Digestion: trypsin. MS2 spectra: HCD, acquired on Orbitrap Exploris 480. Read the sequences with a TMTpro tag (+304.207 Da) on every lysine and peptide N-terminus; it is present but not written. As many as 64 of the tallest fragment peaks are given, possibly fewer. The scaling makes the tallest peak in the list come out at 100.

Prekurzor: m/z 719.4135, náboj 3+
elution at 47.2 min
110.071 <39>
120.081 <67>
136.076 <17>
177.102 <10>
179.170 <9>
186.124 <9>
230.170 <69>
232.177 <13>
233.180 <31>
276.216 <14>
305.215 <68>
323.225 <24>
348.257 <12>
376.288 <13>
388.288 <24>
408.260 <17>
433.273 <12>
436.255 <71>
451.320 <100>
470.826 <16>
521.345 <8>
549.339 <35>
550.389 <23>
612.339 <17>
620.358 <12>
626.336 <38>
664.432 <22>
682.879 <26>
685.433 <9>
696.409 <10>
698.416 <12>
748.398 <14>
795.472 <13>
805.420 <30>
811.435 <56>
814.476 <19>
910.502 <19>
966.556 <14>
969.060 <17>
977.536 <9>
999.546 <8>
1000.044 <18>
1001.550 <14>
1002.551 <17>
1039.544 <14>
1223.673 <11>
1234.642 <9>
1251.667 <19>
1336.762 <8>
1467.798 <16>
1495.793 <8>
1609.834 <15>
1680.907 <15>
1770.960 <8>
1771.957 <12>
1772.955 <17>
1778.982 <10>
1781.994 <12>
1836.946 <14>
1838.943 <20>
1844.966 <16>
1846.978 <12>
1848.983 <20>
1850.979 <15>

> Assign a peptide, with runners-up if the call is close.
  MIFDVESM[Oxidation]KK - 0.99

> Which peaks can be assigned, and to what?
451.320: y1 +K | 436.255: b1 +M | 549.339: b2 +I | 696.409: b3 +F | 811.435: b4 +D | 910.502: b5 +V | 1039.544: b6 +E | 408.260: a1 | 521.345: a2 | 120.081: imm(F) | 305.215: whole tag

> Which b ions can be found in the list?
b1, b2, b3, b4, b5 and b6.

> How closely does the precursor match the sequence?
Calculation gives m/z 719.4140, hence an error of -0.7 ppm.